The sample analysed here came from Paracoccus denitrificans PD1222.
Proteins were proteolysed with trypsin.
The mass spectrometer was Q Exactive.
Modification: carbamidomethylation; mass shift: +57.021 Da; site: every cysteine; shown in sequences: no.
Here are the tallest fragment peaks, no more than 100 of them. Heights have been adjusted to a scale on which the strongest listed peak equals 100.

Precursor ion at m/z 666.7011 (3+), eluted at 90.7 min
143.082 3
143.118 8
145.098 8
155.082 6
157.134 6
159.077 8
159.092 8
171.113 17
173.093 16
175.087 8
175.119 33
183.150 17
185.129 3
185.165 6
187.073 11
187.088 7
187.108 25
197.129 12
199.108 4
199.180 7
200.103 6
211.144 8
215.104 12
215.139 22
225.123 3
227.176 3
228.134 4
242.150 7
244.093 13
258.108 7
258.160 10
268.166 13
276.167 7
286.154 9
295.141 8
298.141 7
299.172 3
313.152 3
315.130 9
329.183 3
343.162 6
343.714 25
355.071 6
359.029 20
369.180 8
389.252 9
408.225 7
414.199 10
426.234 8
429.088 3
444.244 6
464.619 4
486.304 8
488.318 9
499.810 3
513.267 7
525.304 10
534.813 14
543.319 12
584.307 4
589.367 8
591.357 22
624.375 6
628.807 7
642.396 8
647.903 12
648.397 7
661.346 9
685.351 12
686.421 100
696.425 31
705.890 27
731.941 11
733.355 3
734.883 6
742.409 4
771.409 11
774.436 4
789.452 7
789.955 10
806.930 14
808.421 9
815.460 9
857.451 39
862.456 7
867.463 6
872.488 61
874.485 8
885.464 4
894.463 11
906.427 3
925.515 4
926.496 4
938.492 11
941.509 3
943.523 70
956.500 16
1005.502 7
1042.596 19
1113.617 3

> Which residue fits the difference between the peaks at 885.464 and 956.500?
Gap 71.036: alanine (A), residue mass 71.037.

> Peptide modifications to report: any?
None to report.

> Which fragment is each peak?
175.119 [y1] | 276.167 [y2] | 389.252 [y3] | 488.318 [y4] | 589.367 [y5] | 686.421 [y6] | 343.714 [y6++] | 815.460 [y7] | 872.488 [y8] | 943.523 [y9] | 1042.596 [y10] | 1113.617 [y11] | 173.093 [b2] | 444.244 [b5] | 543.319 [b6] | 885.464 [b9] | 956.500 [b10] | 258.160 [y2-H2O] | 925.515 [y9-H2O] | 926.496 [y9-NH3] | 155.082 [b2-H2O] | 268.166 [b3-H2O] | 426.234 [b5-H2O] | 525.304 [b6-H2O] | 624.375 [b7-H2O] | 867.463 [b9-H2O] | 938.492 [b10-H2O] | 145.098 [a2] | 143.118 [int AV-CO] | 159.077 [int SA] | 171.113 [int AV] | 187.073 [int GE] | 187.108 [int VD-CO] | 197.129 [int TL-H2O] | 199.108 [int PT] | 200.103 [int QA] | 215.104 [int VD] | 215.139 [int TL] | 228.134 [int VAG] | 242.150 [int AVA] | 244.093 [int DQ] | 258.108 [int AGE] | 299.172 [int QAV] | 315.130 [int DQA] | 343.162 [int VDQ] | 414.199 [int VDQA]

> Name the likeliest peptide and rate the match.
#1 ATLSAVVDQAVAGEPTVITR (almost certain)

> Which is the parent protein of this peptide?
Antitoxin (Pden_0140, A1AYB3), residues 11 to 30; the same sequence is also encoded elsewhere (other genes: 1).

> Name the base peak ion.
The peak at m/z 686.421 comes from y6, that is, the last 6 residues (PTVITR), charge 1+.